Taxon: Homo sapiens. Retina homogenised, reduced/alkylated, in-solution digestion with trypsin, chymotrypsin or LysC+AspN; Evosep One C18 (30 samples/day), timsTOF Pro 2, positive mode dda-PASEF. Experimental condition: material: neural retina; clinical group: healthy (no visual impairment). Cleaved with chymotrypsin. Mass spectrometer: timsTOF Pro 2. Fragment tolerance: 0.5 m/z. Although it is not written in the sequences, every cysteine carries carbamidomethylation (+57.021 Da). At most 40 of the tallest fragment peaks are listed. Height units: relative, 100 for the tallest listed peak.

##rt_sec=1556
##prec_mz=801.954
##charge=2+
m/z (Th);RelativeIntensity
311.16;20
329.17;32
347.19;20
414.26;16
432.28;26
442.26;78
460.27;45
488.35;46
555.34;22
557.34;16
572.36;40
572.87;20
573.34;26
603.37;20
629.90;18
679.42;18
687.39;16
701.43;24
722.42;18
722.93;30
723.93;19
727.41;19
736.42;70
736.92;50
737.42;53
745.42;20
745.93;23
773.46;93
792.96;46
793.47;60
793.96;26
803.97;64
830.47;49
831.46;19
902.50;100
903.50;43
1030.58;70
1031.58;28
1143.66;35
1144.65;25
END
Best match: ASSTIIKEGIDRTVL
Confidence: 0.99
Modified residues: none; Explained intensity: 69%; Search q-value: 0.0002; Measured neutral mass: 1601.893 Da; Residues whose order the peaks leave open: A1-S2, G9-I10, R12-V14
Fragment assignments:
m/z 488.35: y4
m/z 603.37: y5
m/z 773.46: y7
m/z 902.50: y8
m/z 1030.58: y9
m/z 1143.66: y10
m/z 572.36: y10^2
m/z 679.42: y12^2
m/z 722.93: y13^2
m/z 347.19: b4
m/z 460.27: b5
m/z 573.34: b6
m/z 701.43: b7
m/z 830.47: b8
m/z 736.42: b14^2
m/z 329.17: b4-H2O
m/z 442.26: b5-H2O
m/z 555.34: b6-H2O
m/z 432.28: a5
m/z 792.96: precursor-H2O^2
m/z 831.46: b8 13C
m/z 903.50: y8 13C
m/z 1031.58: y9 13C
m/z 1144.65: y10 13C